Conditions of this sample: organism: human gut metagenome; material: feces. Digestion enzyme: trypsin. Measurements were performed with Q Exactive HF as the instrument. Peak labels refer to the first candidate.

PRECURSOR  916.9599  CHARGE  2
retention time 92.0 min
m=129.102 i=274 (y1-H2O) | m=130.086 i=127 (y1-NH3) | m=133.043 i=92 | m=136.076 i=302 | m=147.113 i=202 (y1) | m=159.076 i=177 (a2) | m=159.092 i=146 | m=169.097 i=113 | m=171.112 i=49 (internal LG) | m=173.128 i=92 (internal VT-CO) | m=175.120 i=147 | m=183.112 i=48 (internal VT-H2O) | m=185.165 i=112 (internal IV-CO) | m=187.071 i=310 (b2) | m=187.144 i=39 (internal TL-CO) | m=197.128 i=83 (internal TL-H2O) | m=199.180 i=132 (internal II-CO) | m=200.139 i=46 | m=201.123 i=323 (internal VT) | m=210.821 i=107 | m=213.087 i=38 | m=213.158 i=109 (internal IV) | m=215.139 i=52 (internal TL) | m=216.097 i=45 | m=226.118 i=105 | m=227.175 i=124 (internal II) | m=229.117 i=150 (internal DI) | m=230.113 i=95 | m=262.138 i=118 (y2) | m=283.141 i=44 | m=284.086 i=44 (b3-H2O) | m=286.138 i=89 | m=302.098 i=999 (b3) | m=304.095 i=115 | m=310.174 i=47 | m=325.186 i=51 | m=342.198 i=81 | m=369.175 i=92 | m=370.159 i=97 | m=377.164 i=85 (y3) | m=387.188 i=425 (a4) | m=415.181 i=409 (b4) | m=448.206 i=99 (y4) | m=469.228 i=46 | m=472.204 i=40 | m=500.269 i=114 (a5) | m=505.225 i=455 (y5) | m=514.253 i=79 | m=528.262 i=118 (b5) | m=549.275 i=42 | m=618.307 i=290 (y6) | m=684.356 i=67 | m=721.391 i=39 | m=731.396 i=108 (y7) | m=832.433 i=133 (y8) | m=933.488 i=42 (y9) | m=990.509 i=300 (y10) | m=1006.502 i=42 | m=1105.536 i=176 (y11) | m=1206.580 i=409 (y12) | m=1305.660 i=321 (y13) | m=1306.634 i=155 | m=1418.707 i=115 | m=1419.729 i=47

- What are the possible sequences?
  GEDIIVTDGTTLLGADDK - 99%

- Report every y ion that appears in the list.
  y1, y2, y3, y4, y5, y6, y7, y8, y9, y10, y11, y12 and y13.

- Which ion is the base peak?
  You are looking at b3 at m/z 302.098, which corresponds to the first 3 residues (GED), charge 1+.

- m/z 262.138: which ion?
  What appears at m/z 262.138 is y2, namely the last 2 residues (DK), charge 1+.

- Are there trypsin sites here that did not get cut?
  None present.